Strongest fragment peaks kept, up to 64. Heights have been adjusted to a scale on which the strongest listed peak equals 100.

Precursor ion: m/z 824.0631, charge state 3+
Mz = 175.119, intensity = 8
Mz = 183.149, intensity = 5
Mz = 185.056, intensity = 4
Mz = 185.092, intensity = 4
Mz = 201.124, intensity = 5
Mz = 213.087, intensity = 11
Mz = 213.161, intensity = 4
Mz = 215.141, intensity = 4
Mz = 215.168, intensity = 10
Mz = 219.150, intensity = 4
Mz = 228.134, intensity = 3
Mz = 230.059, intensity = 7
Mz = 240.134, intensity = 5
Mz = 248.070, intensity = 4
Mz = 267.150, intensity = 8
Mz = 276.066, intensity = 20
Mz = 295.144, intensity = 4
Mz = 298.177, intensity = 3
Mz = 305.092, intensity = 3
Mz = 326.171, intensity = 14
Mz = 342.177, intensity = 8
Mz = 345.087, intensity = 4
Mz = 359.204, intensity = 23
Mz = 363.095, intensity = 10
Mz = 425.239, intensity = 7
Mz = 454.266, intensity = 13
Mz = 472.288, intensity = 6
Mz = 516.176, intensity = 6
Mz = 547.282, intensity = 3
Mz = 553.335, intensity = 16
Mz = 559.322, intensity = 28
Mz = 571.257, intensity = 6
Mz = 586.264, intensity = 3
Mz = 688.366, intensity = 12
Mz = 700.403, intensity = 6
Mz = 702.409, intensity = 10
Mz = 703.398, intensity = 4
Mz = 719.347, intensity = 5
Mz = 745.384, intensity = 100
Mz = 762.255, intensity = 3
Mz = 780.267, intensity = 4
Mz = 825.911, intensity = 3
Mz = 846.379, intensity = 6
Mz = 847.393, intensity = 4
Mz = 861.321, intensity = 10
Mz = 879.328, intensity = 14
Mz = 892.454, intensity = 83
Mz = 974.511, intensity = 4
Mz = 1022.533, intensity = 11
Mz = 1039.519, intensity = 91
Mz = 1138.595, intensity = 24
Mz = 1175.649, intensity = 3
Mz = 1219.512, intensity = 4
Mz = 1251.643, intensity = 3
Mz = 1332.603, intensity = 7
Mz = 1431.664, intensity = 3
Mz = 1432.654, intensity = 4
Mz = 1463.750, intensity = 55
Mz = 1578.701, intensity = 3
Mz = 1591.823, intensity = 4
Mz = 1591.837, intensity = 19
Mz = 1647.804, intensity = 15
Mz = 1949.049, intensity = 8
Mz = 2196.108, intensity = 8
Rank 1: C[Carbamidomethyl]DSC[Carbamidomethyl]GSLVKPDIVFFGESLPSR
P(correct): 99%
Formula: C107H168N28O35S2
Calculated monoisotopic mass: 2469.1668 Da
Precursor mass error: +0.3 ppm
Cleavages seen: 15 of 21
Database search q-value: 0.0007
Protein: NAD-dependent protein deacetylase sirtuin-2 (sirt2, Q7ZVK3)
Precursor neutral mass: 2469.167 Da
Fragment matches: y7 (745.384); y9 (1039.519); y8 (892.454); y13 (1463.750); y5 (559.322); y10 (1138.595); y3 (359.204); b2 (276.066); y14 (1591.837); b8 (879.328); internal PDI (326.171); internal KPDI (454.266); y6 (688.366); internal PD (213.087); b3 (363.095); b8-18 (861.321); internal FF-28 (267.150); y3-17 (342.177); y1 (175.119); internal PDIV (425.239); b12 (1332.603); y4 (472.288); internal SL (201.124); b11 (1219.512); b3-18 (345.087); internal PS (185.092); b7 (780.267); internal FF (295.144); a2 (248.070); internal LV (213.161); b13 (1431.664); y4-17^2 (228.134); b7-18 (762.255); internal SC[Carbamidomethyl]G (305.092); internal SLP (298.177)

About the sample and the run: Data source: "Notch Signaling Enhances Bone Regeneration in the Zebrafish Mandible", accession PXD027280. The sample analysed here came from Danio rerio. The protease here was trypsin. Instrument | Q Exactive HF. Processing: isotope clusters collapsed and converted to charge 1; other peaks left as measured.